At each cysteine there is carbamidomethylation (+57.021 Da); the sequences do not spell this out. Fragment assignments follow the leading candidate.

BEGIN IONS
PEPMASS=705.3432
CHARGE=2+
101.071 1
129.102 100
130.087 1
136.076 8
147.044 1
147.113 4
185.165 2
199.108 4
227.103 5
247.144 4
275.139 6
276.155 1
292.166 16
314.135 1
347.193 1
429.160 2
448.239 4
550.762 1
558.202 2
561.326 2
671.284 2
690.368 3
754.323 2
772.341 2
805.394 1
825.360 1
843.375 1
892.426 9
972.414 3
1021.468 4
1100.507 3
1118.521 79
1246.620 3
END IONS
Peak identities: 147.113 (y1), 276.155 (y2), 347.193 (y3), 448.239 (y4), 561.326 (y5), 690.368 (y6), 805.394 (y7), 892.426 (y8), 1021.468 (y9), 1118.521 (y10), 1246.620 (y11), 292.166 (b2), 129.102 (y1-H2O), 130.087 (y1-NH3), 1100.507 (y10-H2O), 550.762 (y10-H2O^2), 275.139 (b2-NH3), 199.108 (internal PE-CO), 227.103 (internal PE), 314.135 (internal PES), 429.160 (internal PESD), 558.202 (internal PESDE), 671.284 (internal PESDEL), 136.076 (immonium Y)
Putative IDs:
1. YKPESDELTAEK 99%
Modifications: none; Calculated monoisotopic mass: 1408.6722 Da; Share of listed intensity explained: 94%; Bond coverage: 11 of 11; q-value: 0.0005; Protein: Protein disulfide-isomerase (P4hb, P09103); Observed mass: 1408.672 Da; Residues the ladder does not order: none

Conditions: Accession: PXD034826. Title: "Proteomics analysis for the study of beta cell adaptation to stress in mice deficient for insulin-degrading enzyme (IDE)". Origin (species): Mus musculus. Experimental condition: strain: NOD; material: pancreatic islets. Digestion enzyme: trypsin. The instrument used was timsTOF. Fragment m/z values are singly charged equivalents where a charge could be assigned, and as recorded otherwise.